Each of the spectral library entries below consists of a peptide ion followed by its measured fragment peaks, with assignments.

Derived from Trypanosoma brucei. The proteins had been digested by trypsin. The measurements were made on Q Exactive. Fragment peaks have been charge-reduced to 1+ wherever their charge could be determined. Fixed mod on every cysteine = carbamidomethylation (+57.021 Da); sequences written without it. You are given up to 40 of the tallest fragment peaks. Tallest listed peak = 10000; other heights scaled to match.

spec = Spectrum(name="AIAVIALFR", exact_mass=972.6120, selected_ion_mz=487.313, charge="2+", mass=[110.071, 120.081, 129.102, 130.065, 143.118, 157.134, 159.092, 171.113, 173.129, 175.119, 185.129, 185.165, 187.096, 199.180, 213.161, 215.139, 217.106, 229.119, 239.175, 256.166, 284.197, 288.203, 298.216, 305.160, 322.188, 327.239, 355.233, 418.245, 435.274, 466.252, 506.310, 619.393, 718.464, 772.458, 789.499], abundance=[153, 931, 438, 379, 1188, 7300, 150, 606, 117, 1400, 4695, 197, 125, 139, 101, 130, 289, 111, 147, 3218, 705, 350, 163, 486, 164, 285, 1132, 253, 665, 195, 3110, 5571, 3379, 107, 10000], assignment=["", "F immonium", "", "", "int AV-CO", "a2", "", "int AV", "", "y1", "b2", "int VI-CO", "", "", "int VI", "", "", "", "", "b3", "int IAV", "", "", "y2-NH3", "y2", "a4", "b4", "y3-NH3", "y3", "", "y4", "y5", "y6", "", "y7"])
P(correct): 99%